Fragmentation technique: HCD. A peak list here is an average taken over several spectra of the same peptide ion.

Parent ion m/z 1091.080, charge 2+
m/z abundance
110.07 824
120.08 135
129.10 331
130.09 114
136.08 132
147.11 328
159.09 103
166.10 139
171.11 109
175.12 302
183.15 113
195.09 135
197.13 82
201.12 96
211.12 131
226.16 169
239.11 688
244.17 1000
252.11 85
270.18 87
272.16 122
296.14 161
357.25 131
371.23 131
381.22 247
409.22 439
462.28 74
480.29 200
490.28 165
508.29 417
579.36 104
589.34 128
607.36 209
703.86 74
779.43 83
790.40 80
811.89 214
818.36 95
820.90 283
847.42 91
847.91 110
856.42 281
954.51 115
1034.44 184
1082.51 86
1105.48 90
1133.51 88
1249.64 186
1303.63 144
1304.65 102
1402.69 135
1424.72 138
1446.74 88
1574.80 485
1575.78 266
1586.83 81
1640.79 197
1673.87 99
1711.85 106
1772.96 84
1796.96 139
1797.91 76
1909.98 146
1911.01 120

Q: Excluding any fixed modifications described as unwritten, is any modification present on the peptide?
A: Yes. To be listed: a sodium ion in place of a proton on D16.

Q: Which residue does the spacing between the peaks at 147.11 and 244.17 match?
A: A difference of 97.06 is observed; it matches proline (P), residue mass 97.05.

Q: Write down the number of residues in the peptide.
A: Its length is 21 residues.

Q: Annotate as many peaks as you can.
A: 147.11 y(1); 244.17 y(2); 357.25 y(3); 779.43 y(7); 1249.64 y(12); 1574.80 y(15); 1673.87 y(16); 1772.96 y(17); 239.11 b(2); 296.14 b(3); 409.22 b(4); 508.29 b(5); 607.36 b(6); 1640.79 b(16); 820.90 b(16)^2+; 856.42 b(17)^2+; 129.10 y(1)-18; 130.09 y(1)-17; 226.16 y(2)-18; 490.28 b(5)-18; 589.34 b(6)-18; 811.89 b(16)-18^2+; 847.42 b(17)-18^2+; 847.91 b(17)-17^2+; 211.12 a(2); 381.22 a(4); 480.29 a(5); 579.36 a(6); 171.11 int GL; 197.13 int VP; 270.18 int GLV; 272.16 int TGL; 371.23 int TGLV; 110.07 immonium H; 1575.78 y(15) isotope

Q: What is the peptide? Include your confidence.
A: HTGLVVPLDAANVDTDAIIPK + a sodium ion in place of a proton (+21.982 Da) (site open)
ID confidence: 99%
Other candidates: nothing close